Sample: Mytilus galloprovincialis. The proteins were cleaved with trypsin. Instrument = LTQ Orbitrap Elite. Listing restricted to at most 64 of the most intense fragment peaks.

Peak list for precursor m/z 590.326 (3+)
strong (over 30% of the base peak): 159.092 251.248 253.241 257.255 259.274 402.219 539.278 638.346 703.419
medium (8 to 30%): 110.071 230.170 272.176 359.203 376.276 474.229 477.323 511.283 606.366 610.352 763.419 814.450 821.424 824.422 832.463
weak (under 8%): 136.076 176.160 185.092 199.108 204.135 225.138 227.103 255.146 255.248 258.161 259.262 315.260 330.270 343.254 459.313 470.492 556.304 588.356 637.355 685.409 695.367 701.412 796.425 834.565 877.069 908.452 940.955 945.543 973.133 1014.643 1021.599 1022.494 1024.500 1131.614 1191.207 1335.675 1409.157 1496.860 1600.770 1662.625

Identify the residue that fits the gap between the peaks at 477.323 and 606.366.
Measured gap 129.043 versus residue mass 129.043: a match to glutamate (E).

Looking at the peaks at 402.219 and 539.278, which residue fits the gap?
The gap comes to 137.059. The residue that fits is histidine (H), residue mass 137.059.

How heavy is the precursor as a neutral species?
First m/z − 1.00728, then × 3: 1767.956 Da.

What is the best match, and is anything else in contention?
  (+229.16)-GDHVWLEPETK(+229.16) | near certain, 99%

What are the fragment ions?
{"110.07": "immonium H", "159.09": "immonium W", "199.11": "internal-EP-28", "227.10": "internal-EP", "230.17": "cleaved tag", "376.28": "y1", "402.22": "b2", "459.31": "y2-18", "477.32": "y2", "511.28": "a3", "539.28": "b3", "588.36": "y3-18", "606.37": "y3", "610.35": "a4", "638.35": "b4", "685.41": "y4-18", "703.42": "y4", "796.43": "a5", "814.45": "y5-18", "824.42": "b5", "832.46": "y5", "945.54": "y6", "1131.61": "y7"}

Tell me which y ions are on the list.
y1, y2, y3, y4, y5, y6 and y7.

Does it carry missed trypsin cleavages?
No missed sites.

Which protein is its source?
Myosin VII (MGAL_10B076755, A0A8B6H951), residues 15 to 25.